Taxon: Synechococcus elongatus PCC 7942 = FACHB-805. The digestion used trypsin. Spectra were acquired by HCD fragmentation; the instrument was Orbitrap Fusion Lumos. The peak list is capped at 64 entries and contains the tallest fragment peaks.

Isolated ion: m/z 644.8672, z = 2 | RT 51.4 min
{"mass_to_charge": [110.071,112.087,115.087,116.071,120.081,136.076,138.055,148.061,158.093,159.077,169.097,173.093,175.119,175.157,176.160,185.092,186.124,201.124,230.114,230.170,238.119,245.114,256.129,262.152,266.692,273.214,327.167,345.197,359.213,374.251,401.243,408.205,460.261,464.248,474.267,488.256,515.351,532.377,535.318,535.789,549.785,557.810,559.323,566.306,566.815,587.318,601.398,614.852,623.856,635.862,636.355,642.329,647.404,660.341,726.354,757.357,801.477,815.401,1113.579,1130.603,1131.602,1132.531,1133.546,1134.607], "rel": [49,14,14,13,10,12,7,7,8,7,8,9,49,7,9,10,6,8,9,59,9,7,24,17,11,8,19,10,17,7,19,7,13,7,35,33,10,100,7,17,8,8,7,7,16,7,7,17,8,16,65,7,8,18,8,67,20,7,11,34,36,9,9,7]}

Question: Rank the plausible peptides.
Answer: [TMT6plex]-EEPGN[Deamidated]K[TMT6plex]R
Confidence in the match: very high, 99%

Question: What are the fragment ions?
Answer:
112.087	R-NH3 immonium
158.093	y1-NH3
175.119	y1
230.170	whole tag
359.213	b1
401.243	y5++
460.261	a2
488.256	b2
515.351	y2-NH3
532.377	y2
557.810	b6++
635.862	precursor-H2O++
636.355	precursor-NH3++
642.329	b4
647.404	y3
757.357	b5
801.477	y5

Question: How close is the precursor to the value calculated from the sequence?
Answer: Theoretical m/z 644.8667; mass error +0.8 ppm.

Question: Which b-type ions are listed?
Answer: b1, b2, b4, b5 and b6.

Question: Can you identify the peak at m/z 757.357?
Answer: The signal at m/z 757.357 is annotated b5: the first 5 residues (EEPGN), charge 1+.

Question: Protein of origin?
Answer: Photosystem II extrinsic protein O (psbO, P11472), residues 82 to 88.